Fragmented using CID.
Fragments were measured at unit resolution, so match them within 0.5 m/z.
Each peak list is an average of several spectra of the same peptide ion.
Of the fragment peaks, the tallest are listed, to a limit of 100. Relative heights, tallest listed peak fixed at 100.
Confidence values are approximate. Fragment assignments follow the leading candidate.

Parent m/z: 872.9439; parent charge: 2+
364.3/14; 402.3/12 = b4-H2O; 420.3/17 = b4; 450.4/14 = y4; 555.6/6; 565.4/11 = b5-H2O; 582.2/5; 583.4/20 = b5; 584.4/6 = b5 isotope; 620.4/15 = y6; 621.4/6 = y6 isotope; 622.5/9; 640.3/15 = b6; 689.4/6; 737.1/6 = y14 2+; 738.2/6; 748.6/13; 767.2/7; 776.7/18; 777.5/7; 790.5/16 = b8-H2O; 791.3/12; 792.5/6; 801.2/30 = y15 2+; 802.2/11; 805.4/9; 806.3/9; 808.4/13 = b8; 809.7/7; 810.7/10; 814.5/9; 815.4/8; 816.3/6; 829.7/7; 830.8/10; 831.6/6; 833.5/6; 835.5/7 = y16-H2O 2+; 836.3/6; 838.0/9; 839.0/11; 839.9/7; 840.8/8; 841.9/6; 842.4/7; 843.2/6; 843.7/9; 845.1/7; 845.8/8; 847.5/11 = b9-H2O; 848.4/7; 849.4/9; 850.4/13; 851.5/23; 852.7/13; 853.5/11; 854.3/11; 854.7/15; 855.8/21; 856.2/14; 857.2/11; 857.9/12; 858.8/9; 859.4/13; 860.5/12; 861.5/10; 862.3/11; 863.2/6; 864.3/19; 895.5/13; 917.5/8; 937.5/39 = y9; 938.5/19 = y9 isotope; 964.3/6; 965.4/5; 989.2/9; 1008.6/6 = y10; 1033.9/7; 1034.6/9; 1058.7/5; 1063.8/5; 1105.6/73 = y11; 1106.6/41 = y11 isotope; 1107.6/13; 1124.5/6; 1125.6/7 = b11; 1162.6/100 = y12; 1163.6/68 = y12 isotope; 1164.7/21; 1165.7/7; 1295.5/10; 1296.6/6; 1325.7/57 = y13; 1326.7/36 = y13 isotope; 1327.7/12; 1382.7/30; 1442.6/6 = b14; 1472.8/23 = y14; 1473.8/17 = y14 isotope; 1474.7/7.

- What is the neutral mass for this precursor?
  1743.873 Da, i.e. (m/z − 1.00728) × 2.

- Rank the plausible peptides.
  - GSKFYGPAGPYGIFAGR | high